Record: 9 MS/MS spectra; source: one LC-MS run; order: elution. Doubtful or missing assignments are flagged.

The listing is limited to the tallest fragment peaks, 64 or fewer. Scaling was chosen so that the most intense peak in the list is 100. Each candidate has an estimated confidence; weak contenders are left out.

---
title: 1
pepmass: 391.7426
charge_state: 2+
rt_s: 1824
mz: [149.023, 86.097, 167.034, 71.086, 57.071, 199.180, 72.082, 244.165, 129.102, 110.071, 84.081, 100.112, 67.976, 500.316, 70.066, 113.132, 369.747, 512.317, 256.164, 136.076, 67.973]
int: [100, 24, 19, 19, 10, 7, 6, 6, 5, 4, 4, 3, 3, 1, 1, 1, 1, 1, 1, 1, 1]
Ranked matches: unidentified

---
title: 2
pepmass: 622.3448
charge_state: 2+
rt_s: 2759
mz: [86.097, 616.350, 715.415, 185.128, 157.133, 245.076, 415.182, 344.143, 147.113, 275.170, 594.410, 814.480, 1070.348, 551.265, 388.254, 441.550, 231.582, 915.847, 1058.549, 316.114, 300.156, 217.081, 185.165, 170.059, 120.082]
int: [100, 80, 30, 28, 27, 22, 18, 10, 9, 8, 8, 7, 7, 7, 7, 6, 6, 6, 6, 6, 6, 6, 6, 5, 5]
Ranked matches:
  IADEVVPMIQK with an M+1 precursor 0.99
What each peak is:
- y1 +K, 147.11
- y2 +Q, 275.17
- y3 +I, 388.25
- y5 +PM, 616.35
- y6 +V, 715.42
- y7 +V, 814.48
- y9 +DE, 1058.55
- b2 +IA, 185.13
- b3 +D, 300.16
- a2, 157.13
- internal-DE-CO, 217.08
- internal-DE, 245.08
- internal-ADE, 316.11
- internal-DEV, 344.14
- internal-ADEV, 415.18
- imm L/I, 86.10

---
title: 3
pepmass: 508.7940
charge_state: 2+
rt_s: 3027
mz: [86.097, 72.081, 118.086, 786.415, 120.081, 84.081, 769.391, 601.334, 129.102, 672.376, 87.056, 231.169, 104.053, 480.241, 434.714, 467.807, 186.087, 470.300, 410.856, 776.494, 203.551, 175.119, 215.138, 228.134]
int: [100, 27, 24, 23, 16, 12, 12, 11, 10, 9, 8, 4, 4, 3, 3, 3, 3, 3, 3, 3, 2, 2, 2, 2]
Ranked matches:
  KVELMANIV 0.99
What each peak is:
- y1 +V, 118.09
- y2 +I, 231.17
- b4, 470.30
- b5 +M, 601.33
- b6 +A, 672.38
- b7 +N, 786.42
- b7-NH3, 769.39
- internal-AN, 186.09
- internal-NI, 228.13
- imm V, 72.08
- imm K-NH3, 84.08
- imm L/I, 86.10
- imm N, 87.06
- imm M, 104.05

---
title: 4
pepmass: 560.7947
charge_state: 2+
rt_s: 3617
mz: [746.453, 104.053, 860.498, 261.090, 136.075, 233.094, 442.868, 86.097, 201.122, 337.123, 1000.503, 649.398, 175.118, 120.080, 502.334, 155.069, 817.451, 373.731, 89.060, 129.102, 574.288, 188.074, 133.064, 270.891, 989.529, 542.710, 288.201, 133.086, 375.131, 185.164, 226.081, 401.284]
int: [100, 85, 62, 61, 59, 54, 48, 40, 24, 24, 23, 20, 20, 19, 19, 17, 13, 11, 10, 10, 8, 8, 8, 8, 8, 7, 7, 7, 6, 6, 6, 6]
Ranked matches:
  MENPFTLIR 0.99
What each peak is:
- y1 +R, 175.12
- y2 +I, 288.20
- y3 +L, 401.28
- y4 +T, 502.33
- y5 +F, 649.40
- y6 +P, 746.45
- y6²⁺, 373.73
- y7 +N, 860.50
- y8 +E, 989.53
- b2 +ME, 261.09
- b3 +N, 375.13
- a2, 233.09
- imm L/I, 86.10
- imm M, 104.05
- imm F, 120.08

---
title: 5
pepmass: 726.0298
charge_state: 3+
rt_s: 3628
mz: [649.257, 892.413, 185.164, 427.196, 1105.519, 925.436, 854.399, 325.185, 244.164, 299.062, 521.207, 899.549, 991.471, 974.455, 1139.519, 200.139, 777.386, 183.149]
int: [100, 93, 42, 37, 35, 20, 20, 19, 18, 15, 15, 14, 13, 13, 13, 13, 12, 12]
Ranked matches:
  VLPMYEQPLNVN(deam)GFNNTPK 0.90
What each peak is:
- y2 +PK, 244.16
- y7, 777.39
- y8 +N(deam), 892.41
- y9 +V, 991.47
- y10 +N, 1105.52
- y9-NH3, 974.46
- a2, 185.16
- internal-PLN, 325.19
- internal-PMYE, 521.21
- internal-PMYEQ, 649.26

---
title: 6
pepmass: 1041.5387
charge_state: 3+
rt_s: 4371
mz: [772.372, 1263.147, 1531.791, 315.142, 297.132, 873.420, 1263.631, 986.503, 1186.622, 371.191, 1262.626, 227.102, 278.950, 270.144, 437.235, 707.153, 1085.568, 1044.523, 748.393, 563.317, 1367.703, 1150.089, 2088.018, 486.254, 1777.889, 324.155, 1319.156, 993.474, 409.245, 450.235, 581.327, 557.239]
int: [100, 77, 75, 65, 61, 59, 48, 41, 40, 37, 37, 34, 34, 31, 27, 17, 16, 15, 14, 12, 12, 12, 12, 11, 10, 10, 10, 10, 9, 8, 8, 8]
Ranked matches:
  SLSTPIPEPLPVDNMPTFTVLTPHYAER 0.90
What each peak is:
- y6, 772.37
- y7 +T, 873.42
- y8 +L, 986.50
- y9 +V, 1085.57
- y10 +T, 1186.62
- y13 +PTF, 1531.79
- y18, 2088.02
- y18²⁺, 1044.52
- y22²⁺, 1262.63
- y23²⁺ +I, 1319.16
- y24²⁺ +P, 1367.70
- b5, 486.25
- b3-H2O, 270.14
- b4-H2O, 371.19
- b6-H2O, 581.33
- internal-PE, 227.10
- internal-PEP, 324.16
- internal-TPIP, 409.25
- internal-PVDNM, 557.24

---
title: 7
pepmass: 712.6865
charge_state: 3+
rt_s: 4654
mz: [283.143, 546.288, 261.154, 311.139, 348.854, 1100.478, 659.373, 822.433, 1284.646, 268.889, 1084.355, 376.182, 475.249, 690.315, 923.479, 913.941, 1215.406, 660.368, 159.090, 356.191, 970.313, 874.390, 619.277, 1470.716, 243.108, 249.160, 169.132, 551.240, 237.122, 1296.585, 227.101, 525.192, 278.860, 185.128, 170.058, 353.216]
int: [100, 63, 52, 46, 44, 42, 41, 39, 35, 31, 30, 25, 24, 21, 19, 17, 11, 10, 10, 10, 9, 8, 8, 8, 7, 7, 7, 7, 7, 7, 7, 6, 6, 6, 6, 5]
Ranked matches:
  YFLNQWPELTYIAVDNK with a sodium ion in place of a proton (+21.982 Da); the site is not settled 0.90
What each peak is:
- y2 +NK, 261.15
- y3 +D, 376.18
- y4 +V, 475.25
- y5 +A, 546.29
- y6 +I, 659.37
- y7 +Y, 822.43
- y8 +T, 923.48
- y11 +PE(na)L, 1284.65
- y12 +W, 1470.72
- b2 +YF, 311.14
- b8, 1100.48
- b10-H2O, 1296.59
- a2, 283.14
- internal-IA, 185.13
- internal-NQ, 243.11
- internal-LNQ, 356.19
- imm W, 159.09

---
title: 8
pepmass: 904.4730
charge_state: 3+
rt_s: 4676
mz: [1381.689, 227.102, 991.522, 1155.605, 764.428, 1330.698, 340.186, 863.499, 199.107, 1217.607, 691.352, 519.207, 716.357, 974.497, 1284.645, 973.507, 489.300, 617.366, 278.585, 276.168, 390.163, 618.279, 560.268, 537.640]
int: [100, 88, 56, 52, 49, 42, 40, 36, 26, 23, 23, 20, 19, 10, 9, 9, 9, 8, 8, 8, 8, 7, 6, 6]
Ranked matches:
  FKPFN(deam)SIGVPELPEYEVFQQTLK 0.80
  something else 0.20
What each peak is:
- y4, 489.30
- y5 +Q, 617.37
- y6 +F, 764.43
- y7 +V, 863.50
- y9 +YE, 1155.61
- y10 +E, 1284.65
- y11 +P, 1381.69
- y11²⁺, 691.35
- b2 +FK, 276.17
- b9, 991.52
- b11 +PE, 1217.61
- b12 +L, 1330.70
- b17²⁺, 974.50
- b9-H2O, 973.51
- internal-PE-CO, 199.11
- internal-PE, 227.10
- internal-PEL, 340.19
- internal-PEY, 390.16
- internal-PEYE, 519.21
- internal-PFN(deam)SI, 560.27
- internal-PEYEV, 618.28

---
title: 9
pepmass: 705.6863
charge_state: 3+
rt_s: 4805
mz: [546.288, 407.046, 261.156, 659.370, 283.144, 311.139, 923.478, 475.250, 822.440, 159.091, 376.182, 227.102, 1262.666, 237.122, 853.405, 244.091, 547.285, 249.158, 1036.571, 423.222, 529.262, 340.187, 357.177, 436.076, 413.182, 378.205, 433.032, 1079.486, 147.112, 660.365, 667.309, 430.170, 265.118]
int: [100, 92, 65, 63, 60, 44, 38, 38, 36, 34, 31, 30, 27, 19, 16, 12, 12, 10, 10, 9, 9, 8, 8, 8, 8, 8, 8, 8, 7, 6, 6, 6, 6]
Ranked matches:
  YFLN(deam)QWPELTYIAVDNK 0.85
  YFLNQ(deam)WPELTYIAVDNK 0.10
Same sequence; the site is what is uncertain.
What each peak is, taking the likeliest candidate:
- y1 +K, 147.11
- y2 +N, 261.16
- y3 +D, 376.18
- y4 +V, 475.25
- y5 +A, 546.29
- y6 +I, 659.37
- y7 +Y, 822.44
- y8 +T, 923.48
- y9 +L, 1036.57
- y11 +PE, 1262.67
- b2 +YF, 311.14
- b5 +LN(deam)Q, 667.31
- b8 +WPE, 1079.49
- y5-NH3, 529.26
- a2, 283.14
- internal-PE, 227.10
- internal-TY-CO, 237.12
- internal-N(deam)Q, 244.09
- internal-TY, 265.12
- internal-PEL, 340.19
- internal-LN(deam)Q, 357.18
- internal-LTY, 378.21
- internal-WPE, 413.18
- internal-N(deam)QW, 430.17
- imm W, 159.09

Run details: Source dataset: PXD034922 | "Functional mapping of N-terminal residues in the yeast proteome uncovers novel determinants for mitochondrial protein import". Sample: Saccharomyces cerevisiae. Experimental condition: strain: BY4741; material: cells; genotype: MAK3-protein A tagged; treatment: bait Mak3p (NatC); extract: IgG affinity purification of translating ribosomes (sel-TRAP). Digestion of the proteins employed trypsin. The measurements used Q Exactive as the mass spectrometer and HCD for fragmentation.